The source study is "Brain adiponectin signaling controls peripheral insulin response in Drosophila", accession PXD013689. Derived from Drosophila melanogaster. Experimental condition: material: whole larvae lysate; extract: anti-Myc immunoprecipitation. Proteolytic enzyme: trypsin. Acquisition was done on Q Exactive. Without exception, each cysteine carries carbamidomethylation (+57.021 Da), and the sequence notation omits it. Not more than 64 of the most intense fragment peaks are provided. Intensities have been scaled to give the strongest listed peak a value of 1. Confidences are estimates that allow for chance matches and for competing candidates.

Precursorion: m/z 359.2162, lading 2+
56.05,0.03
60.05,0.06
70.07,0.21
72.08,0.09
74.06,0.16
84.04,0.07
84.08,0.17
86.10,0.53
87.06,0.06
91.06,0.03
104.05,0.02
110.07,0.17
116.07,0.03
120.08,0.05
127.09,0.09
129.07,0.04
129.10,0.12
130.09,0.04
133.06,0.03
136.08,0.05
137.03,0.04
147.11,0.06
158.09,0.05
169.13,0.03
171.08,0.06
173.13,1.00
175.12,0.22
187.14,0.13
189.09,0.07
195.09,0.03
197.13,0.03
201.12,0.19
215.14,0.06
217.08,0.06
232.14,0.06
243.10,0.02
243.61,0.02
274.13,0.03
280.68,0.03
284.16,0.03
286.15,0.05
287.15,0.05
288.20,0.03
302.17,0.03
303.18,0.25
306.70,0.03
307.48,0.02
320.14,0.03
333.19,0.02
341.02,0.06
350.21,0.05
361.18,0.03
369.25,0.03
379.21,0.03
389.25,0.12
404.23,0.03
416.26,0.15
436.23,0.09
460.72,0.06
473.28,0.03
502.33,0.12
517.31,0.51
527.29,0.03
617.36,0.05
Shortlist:
  SLTIGAR (prob. 0.95)
Mods: none | Precursor error: -0.3 ppm | Share of listed intensity explained: 58% | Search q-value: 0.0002 | Observed mass: 716.418 Da | Residues whose order the peaks leave open: S1-L2, G5-A6
Explained peaks:
* 60.05 = a1
* 74.06 = Imm-T
* 86.10 = Imm-L/I
* 129.07 = internal GA
* 158.09 = y1-NH3
* 173.13 = a2
* 175.12 = y1
* 187.14 = internal LT-CO
* 197.13 = internal LT-H2O
* 201.12 = b2
* 215.14 = internal LT
* 284.16 = b3-H2O
* 286.15 = y3-NH3
* 302.17 = b3
* 303.18 = y3
* 306.70 = y6-H2O(2+)
* 350.21 = parent-H2O(2+)
* 416.26 = y4
* 517.31 = y5